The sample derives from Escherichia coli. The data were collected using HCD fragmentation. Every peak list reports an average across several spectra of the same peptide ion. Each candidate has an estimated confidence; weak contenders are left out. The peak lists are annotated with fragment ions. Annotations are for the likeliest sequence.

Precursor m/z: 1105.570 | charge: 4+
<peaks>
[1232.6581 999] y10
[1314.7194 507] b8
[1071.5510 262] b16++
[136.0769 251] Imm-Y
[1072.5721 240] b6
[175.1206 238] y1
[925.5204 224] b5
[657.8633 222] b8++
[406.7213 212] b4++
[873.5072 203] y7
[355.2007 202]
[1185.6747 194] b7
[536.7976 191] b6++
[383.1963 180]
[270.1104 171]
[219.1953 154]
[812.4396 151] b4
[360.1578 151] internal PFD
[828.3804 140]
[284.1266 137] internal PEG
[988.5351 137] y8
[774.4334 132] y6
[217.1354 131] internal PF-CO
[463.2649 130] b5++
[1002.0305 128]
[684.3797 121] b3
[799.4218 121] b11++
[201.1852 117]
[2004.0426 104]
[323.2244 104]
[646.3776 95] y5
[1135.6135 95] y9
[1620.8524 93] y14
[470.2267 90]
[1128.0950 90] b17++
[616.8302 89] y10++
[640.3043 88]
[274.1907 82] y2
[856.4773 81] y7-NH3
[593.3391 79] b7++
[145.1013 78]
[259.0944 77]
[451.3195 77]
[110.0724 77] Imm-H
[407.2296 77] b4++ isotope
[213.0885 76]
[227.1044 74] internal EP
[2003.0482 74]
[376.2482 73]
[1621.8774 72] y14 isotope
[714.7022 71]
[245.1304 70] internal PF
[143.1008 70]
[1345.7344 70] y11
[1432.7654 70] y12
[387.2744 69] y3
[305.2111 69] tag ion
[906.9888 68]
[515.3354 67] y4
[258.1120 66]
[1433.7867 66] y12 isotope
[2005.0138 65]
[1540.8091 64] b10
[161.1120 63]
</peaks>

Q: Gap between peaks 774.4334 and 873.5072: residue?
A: The residue matching the gap of 99.0738 is valine (V), residue mass 99.0684.

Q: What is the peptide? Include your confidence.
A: (itraq8)-NQHQIFLEPEGLTSNEIYPNGISTSLPFDVQMQIVR
Conf.: high

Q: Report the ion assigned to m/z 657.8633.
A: The m/z 657.8633 peak is b8++, meaning the first 8 residues (NQHQIFLE), charge 2+.

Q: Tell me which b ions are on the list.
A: b3, b4, b5, b6, b7, b8, b10, b11, b16 and b17.

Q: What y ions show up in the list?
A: y1, y2, y3, y4, y5, y6, y7, y8, y9, y10, y11, y12 and y14.